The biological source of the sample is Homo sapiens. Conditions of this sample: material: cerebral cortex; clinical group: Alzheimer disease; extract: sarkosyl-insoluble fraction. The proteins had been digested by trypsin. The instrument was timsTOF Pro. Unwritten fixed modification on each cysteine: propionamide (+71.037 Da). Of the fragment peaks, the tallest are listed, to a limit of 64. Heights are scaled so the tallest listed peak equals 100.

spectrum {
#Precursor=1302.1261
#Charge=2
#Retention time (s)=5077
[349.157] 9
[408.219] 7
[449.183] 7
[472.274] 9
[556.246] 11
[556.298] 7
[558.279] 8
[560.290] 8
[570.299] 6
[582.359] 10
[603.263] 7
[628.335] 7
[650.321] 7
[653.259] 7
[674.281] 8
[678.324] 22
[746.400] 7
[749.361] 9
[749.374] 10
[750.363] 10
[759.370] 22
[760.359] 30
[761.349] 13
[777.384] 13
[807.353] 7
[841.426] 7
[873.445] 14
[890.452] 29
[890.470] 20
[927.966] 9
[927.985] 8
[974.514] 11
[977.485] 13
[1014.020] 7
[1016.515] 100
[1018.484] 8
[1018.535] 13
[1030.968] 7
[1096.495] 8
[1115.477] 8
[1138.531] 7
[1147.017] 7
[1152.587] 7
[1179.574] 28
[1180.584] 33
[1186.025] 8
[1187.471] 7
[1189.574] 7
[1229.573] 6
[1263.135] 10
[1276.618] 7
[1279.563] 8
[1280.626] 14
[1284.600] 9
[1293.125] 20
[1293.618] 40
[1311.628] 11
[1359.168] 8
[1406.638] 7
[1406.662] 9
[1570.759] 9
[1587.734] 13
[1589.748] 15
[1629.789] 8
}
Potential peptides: {"DLYANTVLSGGTTMYPGIADR[Deamidated]MQK": "35%", "DLYANTVLSGGTTMYPGIADRMQ[Deamidated]K": "25%"}
Localization is not certain.
Neutral mass: 2602.238 Da
Fragment matches, assuming the first: 449.183 = int. MYPG, 678.324 = y5, 749.361 = y6, 759.370 = b7-H2O, 760.359 = b7-NH3, 777.384 = b7, 873.445 = b8-NH3, 890.470 = b8, 977.485 = b9, 1014.020 = y19^2+, 1016.515 = y9, 1179.574 = y10, 1180.584 = y10 iso1, 1276.618 = b13-NH3, 1293.125 = precursor-H2O^2+, 1293.618 = b13, 1406.662 = b14-H2O, 1587.734 = b15